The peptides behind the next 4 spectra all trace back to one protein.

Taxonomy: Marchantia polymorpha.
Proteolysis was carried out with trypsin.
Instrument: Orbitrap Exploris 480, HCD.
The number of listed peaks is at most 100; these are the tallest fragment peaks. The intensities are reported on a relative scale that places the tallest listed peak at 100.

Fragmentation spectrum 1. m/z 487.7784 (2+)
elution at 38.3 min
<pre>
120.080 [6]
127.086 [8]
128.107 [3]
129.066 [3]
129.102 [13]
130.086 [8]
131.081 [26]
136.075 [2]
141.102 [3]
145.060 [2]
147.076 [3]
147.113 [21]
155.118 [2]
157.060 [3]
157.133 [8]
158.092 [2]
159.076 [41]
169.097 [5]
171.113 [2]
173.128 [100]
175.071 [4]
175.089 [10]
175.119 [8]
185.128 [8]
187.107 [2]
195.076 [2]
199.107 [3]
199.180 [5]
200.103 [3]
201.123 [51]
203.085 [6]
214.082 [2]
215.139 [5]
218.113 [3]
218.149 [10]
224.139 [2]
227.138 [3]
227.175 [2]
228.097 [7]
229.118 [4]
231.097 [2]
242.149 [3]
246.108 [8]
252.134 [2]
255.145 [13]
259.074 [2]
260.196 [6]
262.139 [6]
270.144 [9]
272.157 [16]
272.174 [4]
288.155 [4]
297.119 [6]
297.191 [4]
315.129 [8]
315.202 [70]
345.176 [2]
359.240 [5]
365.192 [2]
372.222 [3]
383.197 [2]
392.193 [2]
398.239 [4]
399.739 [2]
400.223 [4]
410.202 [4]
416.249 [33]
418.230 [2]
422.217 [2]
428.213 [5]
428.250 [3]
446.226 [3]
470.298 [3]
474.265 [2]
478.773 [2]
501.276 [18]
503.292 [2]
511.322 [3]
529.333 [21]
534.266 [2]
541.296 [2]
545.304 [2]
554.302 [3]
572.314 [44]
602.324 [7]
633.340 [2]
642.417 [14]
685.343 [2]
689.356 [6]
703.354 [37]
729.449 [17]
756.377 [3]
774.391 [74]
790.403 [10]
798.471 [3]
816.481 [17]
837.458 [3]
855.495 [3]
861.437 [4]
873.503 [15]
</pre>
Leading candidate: TGSSLITPAK
Chance of being right: 99%
Next best: -
Labelled peaks: 129.102 = y1-H2O, 130.086 = y1-NH3, 131.081 = a2, 141.102 = internal-PA-CO, 145.060 = internal-GS, 147.076 = internal-SS-CO, 147.113 = y1, 157.060 = internal-SS-H2O, 159.076 = b2, 169.097 = internal-PA, 171.113 = internal-TP-CO, 175.071 = internal-SS, 199.107 = internal-TP, 199.180 = internal-LI-CO, 201.123 = y2-NH3, 215.139 = internal-IT, 218.113 = a3, 218.149 = y2, 227.175 = internal-LI, 228.097 = b3-H2O, 246.108 = b3, 252.134 = internal-TPA-H2O, 270.144 = internal-TPA, 288.155 = internal-SSL, 297.191 = y3-H2O, 315.129 = b4-H2O, 315.202 = y3, 345.176 = internal-GSSL, 398.239 = y4-H2O, 399.739 = y8-H2O++, 416.249 = y4, 418.230 = a5, 428.213 = b5-H2O, 428.250 = y9-H2O++, 446.226 = b5, 478.773 = parent-H2O++, 511.322 = y5-H2O, 529.333 = y5, 541.296 = b6-H2O, 642.417 = y6, 729.449 = y7, 798.471 = y8-H2O, 816.481 = y8, 855.495 = y9-H2O, 873.503 = y9
Probably mixed in: SLAMATQPR/2 at m/z 487.76, with 175.119 = y1, 501.276 = y4, 572.314 = y5, 703.354 = y6, 774.391 = y7

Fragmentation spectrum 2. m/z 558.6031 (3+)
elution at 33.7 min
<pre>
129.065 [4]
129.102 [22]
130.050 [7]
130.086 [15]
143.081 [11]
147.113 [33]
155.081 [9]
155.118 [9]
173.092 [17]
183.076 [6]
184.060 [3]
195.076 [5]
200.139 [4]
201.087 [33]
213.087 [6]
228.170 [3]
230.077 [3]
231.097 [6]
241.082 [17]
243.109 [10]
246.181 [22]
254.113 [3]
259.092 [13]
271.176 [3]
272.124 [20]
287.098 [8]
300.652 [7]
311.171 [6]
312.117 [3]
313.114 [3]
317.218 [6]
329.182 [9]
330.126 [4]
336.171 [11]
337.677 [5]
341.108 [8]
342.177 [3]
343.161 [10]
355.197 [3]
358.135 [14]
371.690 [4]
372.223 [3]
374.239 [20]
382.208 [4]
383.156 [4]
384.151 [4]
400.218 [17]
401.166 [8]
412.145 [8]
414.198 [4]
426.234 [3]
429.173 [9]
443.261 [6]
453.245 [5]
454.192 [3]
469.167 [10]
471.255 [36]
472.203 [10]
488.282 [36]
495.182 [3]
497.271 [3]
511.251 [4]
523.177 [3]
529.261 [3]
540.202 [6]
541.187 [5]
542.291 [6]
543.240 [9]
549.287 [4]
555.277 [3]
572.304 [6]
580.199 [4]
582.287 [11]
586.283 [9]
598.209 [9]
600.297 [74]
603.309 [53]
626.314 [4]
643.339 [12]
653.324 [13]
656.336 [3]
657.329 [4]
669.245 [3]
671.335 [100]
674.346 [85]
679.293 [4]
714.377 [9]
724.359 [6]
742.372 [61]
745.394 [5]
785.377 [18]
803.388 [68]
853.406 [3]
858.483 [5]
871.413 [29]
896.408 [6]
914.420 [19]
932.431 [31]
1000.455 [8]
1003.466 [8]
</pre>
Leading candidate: KAEAAEAAEEADNGAVK
Chance of being right: 99%
Next best: -
Labelled peaks: 129.065 = internal-GA, 129.102 = y1-H2O, 130.086 = y1-NH3, 143.081 = internal-AA, 147.113 = y1, 173.092 = internal-AE-CO, 183.076 = internal-AE-H2O, 200.139 = b2, 201.087 = internal-AE, 228.170 = y2-H2O, 230.077 = internal-DN, 231.097 = internal-EE-CO, 241.082 = internal-EE-H2O, 243.109 = internal-NGA, 246.181 = y2, 254.113 = internal-AEA-H2O, 259.092 = internal-EE, 272.124 = internal-AEA, 287.098 = internal-DNG, 300.652 = b6++, 311.171 = b3-H2O, 312.117 = internal-AEE-H2O, 317.218 = y3, 329.182 = b3, 330.126 = internal-AEE, 336.171 = b7++, 337.677 = y7++, 342.177 = internal-NGAV, 343.161 = internal-AEAA, 358.135 = internal-ADNG, 371.690 = b8++, 372.223 = a4, 374.239 = y4, 382.208 = b4-H2O, 400.218 = b4, 401.166 = internal-EAAE, 443.261 = a5, 453.245 = b5-H2O, 471.255 = b5, 488.282 = y5, 572.304 = a6, 582.287 = b6-H2O, 586.283 = y6-NH3, 600.297 = b6, 603.309 = y6, 643.339 = a7, 653.324 = b7-H2O, 656.336 = y7-H2O, 671.335 = b7, 674.346 = y7, 679.293 = b14++, 714.377 = a8, 724.359 = b8-H2O, 742.372 = b8, 785.377 = y8-H2O, 803.388 = y8, 853.406 = b9-H2O, 871.413 = b9, 914.420 = y9-H2O, 932.431 = y9, 1000.455 = b10, 1003.466 = y10

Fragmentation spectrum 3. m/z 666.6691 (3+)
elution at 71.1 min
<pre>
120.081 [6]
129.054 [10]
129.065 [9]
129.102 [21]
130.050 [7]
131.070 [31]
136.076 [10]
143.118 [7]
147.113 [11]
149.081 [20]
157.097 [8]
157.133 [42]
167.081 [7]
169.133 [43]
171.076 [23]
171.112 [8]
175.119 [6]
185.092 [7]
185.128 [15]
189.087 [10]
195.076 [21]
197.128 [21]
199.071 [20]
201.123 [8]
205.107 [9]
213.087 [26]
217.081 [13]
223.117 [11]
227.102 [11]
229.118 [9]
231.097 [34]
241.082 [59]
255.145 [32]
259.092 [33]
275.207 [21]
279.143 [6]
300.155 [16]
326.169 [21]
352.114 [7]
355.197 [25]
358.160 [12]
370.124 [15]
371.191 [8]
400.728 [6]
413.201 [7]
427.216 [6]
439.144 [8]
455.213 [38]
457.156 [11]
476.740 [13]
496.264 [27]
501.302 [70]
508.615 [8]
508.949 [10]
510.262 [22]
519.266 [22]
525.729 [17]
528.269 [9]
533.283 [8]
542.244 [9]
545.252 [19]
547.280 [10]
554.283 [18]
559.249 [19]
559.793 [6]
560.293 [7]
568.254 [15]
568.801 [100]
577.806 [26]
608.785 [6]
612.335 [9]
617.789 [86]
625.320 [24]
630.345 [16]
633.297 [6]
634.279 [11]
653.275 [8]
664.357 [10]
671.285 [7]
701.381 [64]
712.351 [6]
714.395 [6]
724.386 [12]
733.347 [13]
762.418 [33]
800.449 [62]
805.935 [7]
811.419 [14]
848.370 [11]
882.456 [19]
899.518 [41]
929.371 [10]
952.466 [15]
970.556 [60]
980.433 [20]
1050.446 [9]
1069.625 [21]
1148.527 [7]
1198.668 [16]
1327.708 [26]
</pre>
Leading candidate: EEESPVEEVAVVAEPEKK
Chance of being right: 99%
Next best: -
Labelled peaks: 129.102 = y1-H2O, 147.113 = y1, 231.097 = a2, 241.082 = b2-H2O, 259.092 = b2, 275.207 = y2, 300.155 = internal-EVA, 326.169 = internal-PVE, 355.197 = internal-PEK, 358.160 = internal-VEE, 370.124 = b3-H2O, 400.728 = y7++, 413.201 = internal-ESPV, 455.213 = internal-PVEE, 457.156 = b4-H2O, 501.302 = y4, 554.283 = internal-PVEEV, 612.335 = y5-H2O, 625.320 = internal-PVEEVA, 630.345 = y5, 653.275 = b6-H2O, 664.357 = y12++, 671.285 = b6, 701.381 = y6, 762.418 = y14++, 800.449 = y7, 805.935 = y15++, 899.518 = y8, 929.371 = b8, 970.556 = y9, 1069.625 = y10, 1198.668 = y11, 1327.708 = y12

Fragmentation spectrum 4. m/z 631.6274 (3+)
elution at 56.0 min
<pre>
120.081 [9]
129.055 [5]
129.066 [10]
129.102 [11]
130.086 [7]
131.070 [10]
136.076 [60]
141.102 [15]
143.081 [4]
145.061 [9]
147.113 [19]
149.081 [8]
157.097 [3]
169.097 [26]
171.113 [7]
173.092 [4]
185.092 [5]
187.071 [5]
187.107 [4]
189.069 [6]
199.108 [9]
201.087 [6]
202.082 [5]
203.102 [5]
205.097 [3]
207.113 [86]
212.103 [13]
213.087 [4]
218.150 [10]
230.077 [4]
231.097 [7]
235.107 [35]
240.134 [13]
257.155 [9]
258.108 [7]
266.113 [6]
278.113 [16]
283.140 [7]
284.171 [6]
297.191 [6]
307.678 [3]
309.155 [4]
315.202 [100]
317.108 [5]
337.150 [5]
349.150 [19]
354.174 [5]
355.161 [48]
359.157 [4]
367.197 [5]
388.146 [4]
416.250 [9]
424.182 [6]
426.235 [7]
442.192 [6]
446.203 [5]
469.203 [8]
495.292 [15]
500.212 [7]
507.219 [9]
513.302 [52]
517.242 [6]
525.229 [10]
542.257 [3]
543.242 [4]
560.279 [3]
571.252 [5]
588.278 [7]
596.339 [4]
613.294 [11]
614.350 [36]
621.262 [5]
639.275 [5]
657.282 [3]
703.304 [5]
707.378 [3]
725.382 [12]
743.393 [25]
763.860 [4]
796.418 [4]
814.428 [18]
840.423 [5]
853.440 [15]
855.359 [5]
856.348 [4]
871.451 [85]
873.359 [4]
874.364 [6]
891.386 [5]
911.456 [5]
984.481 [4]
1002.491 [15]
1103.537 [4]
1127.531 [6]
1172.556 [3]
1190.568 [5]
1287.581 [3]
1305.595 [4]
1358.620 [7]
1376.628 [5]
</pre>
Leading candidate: AYNPAADSTMGAETPTPAK
Chance of being right: 99%
Next best: -
Labelled peaks: 129.066 = internal-GA, 129.102 = y1-H2O, 130.086 = y1-NH3, 136.076 = imm Y, 141.102 = internal-PA-CO, 143.081 = internal-AA, 147.113 = y1, 169.097 = internal-PA, 171.113 = internal-TP-CO, 173.092 = internal-AE-CO, 187.071 = internal-AD, 189.069 = internal-MG, 199.108 = internal-TP, 201.087 = internal-AE, 203.102 = internal-ET-CO, 207.113 = a2, 212.103 = internal-NP, 213.087 = internal-ET-H2O, 218.150 = y2, 231.097 = internal-ET, 235.107 = b2, 240.134 = internal-PAA, 257.155 = y5++, 258.108 = internal-AAD, 278.113 = internal-YN, 283.140 = internal-NPA, 297.191 = y3-H2O, 307.678 = y6++, 315.202 = y3, 349.150 = b3, 354.174 = internal-NPAA, 355.161 = internal-PAAD, 359.157 = internal-GAET, 367.197 = internal-PTPA, 416.250 = y4, 442.192 = internal-PAADS, 446.203 = b4, 495.292 = y5-H2O, 500.212 = b5-NH3, 513.302 = y5, 517.242 = b5, 543.242 = internal-PAADST, 560.279 = a6, 571.252 = b6-NH3, 588.278 = b6, 596.339 = y6-H2O, 614.350 = y6, 703.304 = b7, 725.382 = y7-H2O, 743.393 = y7, 763.860 = y16-H2O++, 796.418 = y8-H2O, 814.428 = y8, 853.440 = y9-H2O, 871.451 = y9, 874.364 = b9-NH3, 891.386 = b9, 984.481 = y10-H2O, 1002.491 = y10, 1103.537 = y11, 1172.556 = y12-H2O, 1190.568 = y12, 1287.581 = y13-H2O, 1305.595 = y13, 1358.620 = y14-H2O, 1376.628 = y14

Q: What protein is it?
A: Nop domain-containing protein (AXG93_3105s1200, A0A176WKQ4).

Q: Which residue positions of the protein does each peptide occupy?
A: TGSSLITPAK (522-531), AYNPAADSTMGAETPTPAK (532-550), EEESPVEEVAVVAEPEKK (558-575), KAEAAEAAEEADNGAVK (606-622).

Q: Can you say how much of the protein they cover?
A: 64 of 634 amino acid residues (10%).